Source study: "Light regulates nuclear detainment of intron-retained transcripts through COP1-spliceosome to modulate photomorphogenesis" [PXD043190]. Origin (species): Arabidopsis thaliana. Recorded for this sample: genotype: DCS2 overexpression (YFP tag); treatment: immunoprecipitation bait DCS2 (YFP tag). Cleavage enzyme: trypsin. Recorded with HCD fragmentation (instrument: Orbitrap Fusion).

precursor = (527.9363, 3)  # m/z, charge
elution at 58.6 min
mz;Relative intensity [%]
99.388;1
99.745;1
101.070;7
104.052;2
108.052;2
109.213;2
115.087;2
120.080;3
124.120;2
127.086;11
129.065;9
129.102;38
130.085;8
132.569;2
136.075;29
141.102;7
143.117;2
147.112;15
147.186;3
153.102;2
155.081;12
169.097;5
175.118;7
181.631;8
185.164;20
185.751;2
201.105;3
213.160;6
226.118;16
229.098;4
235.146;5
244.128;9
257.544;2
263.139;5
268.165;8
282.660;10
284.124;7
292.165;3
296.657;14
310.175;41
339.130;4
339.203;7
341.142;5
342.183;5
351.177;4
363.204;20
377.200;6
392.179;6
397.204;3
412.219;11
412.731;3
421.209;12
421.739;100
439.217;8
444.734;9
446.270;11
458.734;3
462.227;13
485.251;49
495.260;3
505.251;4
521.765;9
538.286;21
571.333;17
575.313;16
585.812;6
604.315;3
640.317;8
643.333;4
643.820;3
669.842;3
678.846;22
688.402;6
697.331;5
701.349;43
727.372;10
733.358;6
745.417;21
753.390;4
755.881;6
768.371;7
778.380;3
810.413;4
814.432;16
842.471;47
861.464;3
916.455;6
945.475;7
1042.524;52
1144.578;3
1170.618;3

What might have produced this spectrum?
AGPADKPMIYVEYK (0.99)

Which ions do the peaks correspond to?
- y1, 147.112
- y2, 310.175
- y3, 439.217
- y4, 538.286
- y5, 701.349
- y5(2+), 351.177
- y6, 814.432
- y7, 945.475
- y8, 1042.524
- y8(2+), 521.765
- y9, 1170.618
- y9(2+), 585.812
- y10(2+), 643.333
- y11(2+), 678.846
- y12(2+), 727.372
- y12(3+), 485.251
- y13(2+), 755.881
- b2, 129.065
- b3, 226.118
- b8, 768.371
- y1-H2O, 129.102
- y1-NH3, 130.085
- y2-H2O, 292.165
- y3-H2O, 421.209
- y11-H2O(2+), 669.842
- a2, 101.070
- int PAD, 284.124
- int GPAD, 341.142
- int PMI, 342.183
- int YVE, 392.179
- int PADK, 412.219
- int PMIYV, 604.315
- int PMIYVE, 733.358
- imm(M), 104.052
- imm(Y), 136.075